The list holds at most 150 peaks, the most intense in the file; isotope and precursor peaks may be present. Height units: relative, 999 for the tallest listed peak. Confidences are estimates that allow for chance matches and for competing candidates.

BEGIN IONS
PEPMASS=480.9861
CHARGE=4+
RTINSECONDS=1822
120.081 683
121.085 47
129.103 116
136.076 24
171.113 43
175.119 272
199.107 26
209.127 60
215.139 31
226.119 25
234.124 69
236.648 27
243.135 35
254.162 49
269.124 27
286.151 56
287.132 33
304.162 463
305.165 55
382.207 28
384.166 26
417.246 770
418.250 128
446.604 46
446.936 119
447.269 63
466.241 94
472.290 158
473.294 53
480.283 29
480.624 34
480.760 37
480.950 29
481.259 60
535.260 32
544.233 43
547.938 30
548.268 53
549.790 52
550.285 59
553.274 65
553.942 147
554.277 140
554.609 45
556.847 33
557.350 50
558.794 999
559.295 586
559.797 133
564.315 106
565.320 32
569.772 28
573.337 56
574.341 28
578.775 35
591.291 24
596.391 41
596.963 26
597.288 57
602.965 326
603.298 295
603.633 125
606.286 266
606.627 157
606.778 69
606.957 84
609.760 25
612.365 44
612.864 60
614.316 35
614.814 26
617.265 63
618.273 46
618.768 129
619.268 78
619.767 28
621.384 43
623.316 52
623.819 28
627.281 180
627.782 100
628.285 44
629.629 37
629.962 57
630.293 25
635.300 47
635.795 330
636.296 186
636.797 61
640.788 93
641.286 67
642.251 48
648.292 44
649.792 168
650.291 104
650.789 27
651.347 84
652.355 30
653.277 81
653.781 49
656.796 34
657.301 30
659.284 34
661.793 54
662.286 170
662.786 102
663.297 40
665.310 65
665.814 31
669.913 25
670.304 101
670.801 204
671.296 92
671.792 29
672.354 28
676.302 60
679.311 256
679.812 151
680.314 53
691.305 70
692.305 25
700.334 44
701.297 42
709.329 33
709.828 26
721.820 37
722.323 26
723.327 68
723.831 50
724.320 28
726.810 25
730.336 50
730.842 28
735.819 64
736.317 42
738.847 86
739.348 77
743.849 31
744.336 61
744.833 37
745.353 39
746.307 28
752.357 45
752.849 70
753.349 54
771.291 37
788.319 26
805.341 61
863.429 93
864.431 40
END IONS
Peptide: NFREEEPRPDSFLER
Match confidence: 0.99
Chemical formula: C83H125N25O28
Monoisotopic mass: 1919.9126 Da
Intensity explained: 64%
Neutral mass: 1919.915 Da
Residues whose order the peaks leave open: P7-R8, P9-D10
Matched peaks: y1 = 175.119, y2 = 304.162, y3 = 417.246, y3++ = 209.127, y4 = 564.315, y5 = 651.347, y7 = 863.429, y9++ = 558.794, y10++ = 623.316, y12++ = 752.357, y13+++ = 553.942, y14+++ = 602.965, b5 = 676.302, b6 = 805.341, b10++ = 635.795, b11++ = 679.311, b12++ = 752.849, y2-H2O = 286.151, y2-NH3 = 287.132, y9-H2O++ = 549.790, y9-NH3++ = 550.285, y10-H2O++ = 614.316, b5-NH3 = 659.284, b6-NH3 = 788.319, b9-NH3++ = 569.772, b10-NH3++ = 627.281, b11-H2O++ = 670.304, b11-NH3++ = 670.801, b12-NH3++ = 744.336, a2 = 234.124, internal-LE-CO = 215.139, internal-LE = 243.135, internal-PR = 254.162, internal-PRPD = 466.241, internal-REEE = 544.233, internal-PRPDS = 553.274, F immonium = 120.081, F immonium M+1 = 121.085, y2 M+1 = 305.165, y3 M+1 = 418.250, y13+++ M+1 = 554.277, y13+++ M+2 = 554.609, y9++ M+1 = 559.295, y9++ M+2 = 559.797, y4 M+1 = 565.320, y14+++ M+1 = 603.298, y14+++ M+2 = 603.633, y10-H2O++ M+1 = 614.814, y10++ M+1 = 623.819, b10-NH3++ M+1 = 627.782, b10-NH3++ M+2 = 628.285, b10++ M+1 = 636.296, b10++ M+2 = 636.797, y5 M+1 = 652.355, b11-NH3++ M+1 = 671.296, b11++ M+1 = 679.812, b11++ M+2 = 680.314, b12-NH3++ M+1 = 744.833, b12++ M+1 = 753.349, y7 M+1 = 864.431

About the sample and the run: Sample conditions: run type: standard. The data were collected using HCD fragmentation. The peptides are synthetic standards.